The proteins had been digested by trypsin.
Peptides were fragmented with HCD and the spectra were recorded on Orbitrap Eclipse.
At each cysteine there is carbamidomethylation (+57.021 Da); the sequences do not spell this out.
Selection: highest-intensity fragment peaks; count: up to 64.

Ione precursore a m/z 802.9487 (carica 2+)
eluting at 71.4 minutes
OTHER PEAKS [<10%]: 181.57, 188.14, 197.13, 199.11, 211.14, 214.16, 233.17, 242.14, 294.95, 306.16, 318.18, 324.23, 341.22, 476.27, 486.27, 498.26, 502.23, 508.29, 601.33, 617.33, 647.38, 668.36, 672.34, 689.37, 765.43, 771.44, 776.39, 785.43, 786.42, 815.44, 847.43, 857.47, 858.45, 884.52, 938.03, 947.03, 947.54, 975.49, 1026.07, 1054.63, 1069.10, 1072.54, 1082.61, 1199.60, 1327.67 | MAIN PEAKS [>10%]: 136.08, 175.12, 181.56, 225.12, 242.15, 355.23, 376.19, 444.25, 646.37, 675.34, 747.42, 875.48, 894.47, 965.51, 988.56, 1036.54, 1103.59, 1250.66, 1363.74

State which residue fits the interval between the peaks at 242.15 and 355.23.
The distance between the peaks is 113.08, which fits the residue mass of leucine or isoleucine (L/I), 113.08.

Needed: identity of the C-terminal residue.
It is arginine (R).

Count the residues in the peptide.
Residues: 12.

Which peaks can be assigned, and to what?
[(175.12, "y(1) +R"), (306.16, "y(2) +M"), (476.27, "y(3) +K(ac)"), (646.37, "y(4) +K(ac)"), (747.42, "y(5) +T"), (875.48, "y(6) +Q"), (988.56, "y(7) +I"), (1103.59, "y(8) +D"), (1250.66, "y(9) +F"), (1363.74, "y(10) +I"), (242.15, "b(2) +LQ"), (355.23, "b(3) +I"), (617.33, "b(5) +FD"), (857.47, "y(6)-H2O"), (858.45, "y(6)-NH3"), (486.27, "y(7)-NH3(2+)"), (225.12, "b(2)-NH3"), (214.16, "a(2)"), (341.22, "int K(ac)K(ac)"), (376.19, "int IFD")]

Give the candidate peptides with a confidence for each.
LQIFDIQTK(ac)K(ac)MR (90%)

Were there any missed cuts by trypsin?
There are none.

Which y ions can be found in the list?
y1, y2, y3, y4, y5, y6, y7, y8, y9 and y10.

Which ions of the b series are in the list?
b2, b3 and b5.